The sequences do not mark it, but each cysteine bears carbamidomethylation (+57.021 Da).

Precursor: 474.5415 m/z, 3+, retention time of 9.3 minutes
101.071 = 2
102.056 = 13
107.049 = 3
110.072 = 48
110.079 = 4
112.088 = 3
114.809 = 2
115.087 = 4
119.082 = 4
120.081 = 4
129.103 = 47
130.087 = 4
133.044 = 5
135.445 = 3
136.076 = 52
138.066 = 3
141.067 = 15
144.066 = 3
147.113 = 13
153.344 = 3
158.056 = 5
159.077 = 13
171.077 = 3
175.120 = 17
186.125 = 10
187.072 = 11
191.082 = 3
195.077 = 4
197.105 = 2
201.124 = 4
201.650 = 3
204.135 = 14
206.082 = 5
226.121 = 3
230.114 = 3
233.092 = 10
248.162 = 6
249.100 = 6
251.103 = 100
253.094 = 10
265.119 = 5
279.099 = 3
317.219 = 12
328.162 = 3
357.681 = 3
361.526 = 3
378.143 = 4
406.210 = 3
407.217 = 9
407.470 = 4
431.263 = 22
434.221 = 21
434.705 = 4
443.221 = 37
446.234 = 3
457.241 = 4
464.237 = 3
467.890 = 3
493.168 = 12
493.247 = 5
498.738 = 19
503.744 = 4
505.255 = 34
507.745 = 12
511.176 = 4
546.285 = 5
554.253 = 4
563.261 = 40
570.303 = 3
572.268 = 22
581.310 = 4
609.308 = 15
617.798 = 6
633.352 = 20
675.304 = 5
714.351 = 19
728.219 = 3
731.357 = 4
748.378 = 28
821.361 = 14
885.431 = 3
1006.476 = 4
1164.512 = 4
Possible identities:
1. DYEEHDKACVR, 99%
Modified residues: only the fixed ones; Calculated monoisotopic mass: 1420.6041 Da; Mass error: -1.0 ppm; Share of listed intensity explained: 55%; Bond coverage: 8 of 10; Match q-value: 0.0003; Measured neutral mass: 1420.603 Da; Order not shown by the fragments: D1-Y2, C9-V10
Explained peaks: 102.056 imm. E; 110.072 imm. H; 112.088 imm. R-NH3; 133.044 imm. C(cam); 136.076 imm. Y; 175.120 y1; 251.103 a2; 253.094 internal-HD; 279.099 b2; 434.221 y3; 434.705 y7-NH3²⁺; 443.221 y7²⁺; 498.738 y8-H2O²⁺; 505.255 y4; 507.745 y8²⁺; 563.261 y9-H2O²⁺; 572.268 y9²⁺; 633.352 y5; 731.357 y6-NH3; 748.378 y6; 885.431 y7

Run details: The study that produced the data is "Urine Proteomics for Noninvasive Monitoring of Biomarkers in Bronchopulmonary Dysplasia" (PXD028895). Material from Homo sapiens was analysed. Recorded for this sample: material: urine; time: within 72 hours of birth; extract: MStern Blotting tryptic digest. Digestion: trypsin. Spectra were recorded on Q Exactive using HCD fragmentation.